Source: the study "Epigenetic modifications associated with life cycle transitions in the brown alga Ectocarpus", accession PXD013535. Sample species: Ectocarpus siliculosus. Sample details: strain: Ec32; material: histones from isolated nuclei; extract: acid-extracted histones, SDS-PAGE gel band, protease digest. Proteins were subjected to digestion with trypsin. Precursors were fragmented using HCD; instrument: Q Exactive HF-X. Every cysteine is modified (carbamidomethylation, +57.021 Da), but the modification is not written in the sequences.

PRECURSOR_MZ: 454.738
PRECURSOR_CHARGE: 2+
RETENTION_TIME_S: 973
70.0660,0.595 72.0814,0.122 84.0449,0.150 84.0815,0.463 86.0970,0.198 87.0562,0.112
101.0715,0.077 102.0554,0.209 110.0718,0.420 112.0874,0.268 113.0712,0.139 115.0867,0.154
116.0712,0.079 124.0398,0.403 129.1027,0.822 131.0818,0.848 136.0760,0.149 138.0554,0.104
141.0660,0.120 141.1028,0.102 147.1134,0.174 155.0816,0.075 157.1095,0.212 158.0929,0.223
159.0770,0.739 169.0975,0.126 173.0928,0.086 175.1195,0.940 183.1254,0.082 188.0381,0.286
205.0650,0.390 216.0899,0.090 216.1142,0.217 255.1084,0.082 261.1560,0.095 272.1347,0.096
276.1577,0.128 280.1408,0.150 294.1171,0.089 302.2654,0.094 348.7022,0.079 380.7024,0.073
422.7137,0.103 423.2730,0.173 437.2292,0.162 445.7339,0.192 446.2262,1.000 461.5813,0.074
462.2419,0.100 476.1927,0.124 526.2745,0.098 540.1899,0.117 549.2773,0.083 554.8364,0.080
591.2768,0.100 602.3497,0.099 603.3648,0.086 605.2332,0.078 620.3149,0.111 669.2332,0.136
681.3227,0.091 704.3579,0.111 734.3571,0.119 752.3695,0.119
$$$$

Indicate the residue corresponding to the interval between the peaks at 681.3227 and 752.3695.
The residue mass of alanine (A) is 71.0371, which matches the gap of 71.0468.

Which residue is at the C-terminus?
Arginine [R].

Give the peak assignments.
y_1: 175.1195
y_6: 681.3227
y_7: 752.3695
b_4: 462.2419
b_5: 549.2773
b_6: 620.3149
b_7: 734.3571
y_1-18: 157.1095
y_1-17: 158.0929
y_2-17: 272.1347
precursor-18^2+: 445.7339
precursor-17^2+: 446.2262
imm. N: 87.0562
imm. R-17: 112.0874
imm. Y: 136.0760

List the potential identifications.
RAYASANR (0.99)